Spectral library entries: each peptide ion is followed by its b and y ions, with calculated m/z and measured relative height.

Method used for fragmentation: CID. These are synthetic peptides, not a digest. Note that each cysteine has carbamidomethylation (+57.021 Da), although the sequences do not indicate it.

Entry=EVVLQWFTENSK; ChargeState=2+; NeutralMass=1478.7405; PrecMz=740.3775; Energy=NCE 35
m/e        Height     assignment
229.118    50         b2
234.145    20         y2
328.187    120        b3
348.188    110        y3
441.271    100        b4
477.230    150        y4
520.246    40         y8^2+
569.329    170        b5
576.788    130        y9^2+
578.278    410        y5
626.322    220        y10^2+
725.346    530        y6
755.409    110        b6
902.477    170        b7
911.426    1000       y7
1003.525   90         b8
1039.484   550        y8
1132.567   90         b9
1152.568   300        y9
1246.610   50         b10
1251.637   150        y10
1333.642   30         b11

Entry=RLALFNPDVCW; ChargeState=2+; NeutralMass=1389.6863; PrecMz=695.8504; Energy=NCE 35
m/e        Height     assignment
205.097    30         y1
270.192    30         b2
365.128    580        y2
454.314    80         b4
464.196    90         y3
513.790    100        b9^2+
579.223    30         y4
593.805    550        b10^2+
601.382    320        b5
676.276    710        y5
715.425    710        b6
790.319    190        y6
812.478    20         b7
927.505    140        b8
937.387    50         y7
1026.573   1000       b9
1121.508   40         y9
1186.604   220        b10

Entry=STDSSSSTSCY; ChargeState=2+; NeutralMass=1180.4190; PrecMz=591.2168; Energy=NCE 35
m/e        Height     assignment
182.081    333        y1
342.112    333        y2
391.146    200        b4
429.144    933        y3
478.178    600        b5
530.192    667        y4
565.210    667        b6
617.224    1000       y5
652.242    400        b7
704.256    733        y6
753.290    667        b8
791.288    400        y7
840.322    200        b9
878.320    133        y8
1000.352   733        b10

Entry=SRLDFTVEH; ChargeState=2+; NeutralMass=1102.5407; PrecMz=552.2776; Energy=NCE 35
m/e        Height     assignment
156.077    50         y1
244.140    20         b2
285.119    100        y2
384.188    40         y3
472.251    260        b4
485.235    40         y4
619.320    40         b5
632.304    160        y5
720.367    100        b6
747.331    30         y6
819.436    390        b7
860.415    40         y7
948.479    1000       b8

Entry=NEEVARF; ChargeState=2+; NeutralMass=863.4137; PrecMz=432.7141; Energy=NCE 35
m/e        Height     assignment
166.086    120        y1
244.093    550        b2
311.171    40         y5^2+
322.187    150        y2
350.175    210        b6^2+
373.135    240        b3
375.693    60         y6^2+
393.224    290        y3
472.204    150        b4
492.293    350        y4
543.241    50         b5
621.336    1000       y5
699.342    280        b6

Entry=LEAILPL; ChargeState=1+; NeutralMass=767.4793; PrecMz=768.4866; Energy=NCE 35
m/e        Height     assignment
229.155    20         y2
243.134    10         b2
314.171    90         b3
342.239    70         y3
427.255    380        b4
455.323    20         y4
540.339    1000       b5
637.392    30         b6